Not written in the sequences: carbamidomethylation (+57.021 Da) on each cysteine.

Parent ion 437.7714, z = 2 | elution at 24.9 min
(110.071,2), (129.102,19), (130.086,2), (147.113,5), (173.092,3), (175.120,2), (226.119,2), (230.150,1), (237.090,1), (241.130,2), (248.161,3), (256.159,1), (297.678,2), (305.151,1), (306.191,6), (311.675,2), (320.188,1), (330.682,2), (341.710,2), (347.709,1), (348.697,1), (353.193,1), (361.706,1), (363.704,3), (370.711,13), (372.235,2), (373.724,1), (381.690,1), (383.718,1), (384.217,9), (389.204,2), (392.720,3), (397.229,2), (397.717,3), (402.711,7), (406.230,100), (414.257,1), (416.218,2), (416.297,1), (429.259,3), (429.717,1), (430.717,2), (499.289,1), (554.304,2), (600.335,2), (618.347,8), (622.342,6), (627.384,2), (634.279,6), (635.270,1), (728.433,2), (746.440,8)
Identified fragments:
* 129.102 = y1-H2O
* 130.086 = y1-NH3
* 147.113 = y1
* 230.150 = y2-H2O
* 248.161 = y2
* 373.724 = y7 2+
* 429.259 = precursor-NH3 2+
* 600.335 = y6-H2O
* 618.347 = y6
* 627.384 = b6
* 728.433 = b7
* 746.440 = y7
Sequence: KKGEALTK [highly likely, 90%]
Modified residues: none; Theoretical neutral mass: 873.5284 Da; Share of listed intensity explained: 22%; Bonds covered: 4 of 7; Precursor neutral mass: 873.528 Da; Order not fixed by the main ion series: G3-L6

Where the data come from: Protease: trypsin. Spectra were acquired by HCD fragmentation; the instrument was Orbitrap Exploris 480.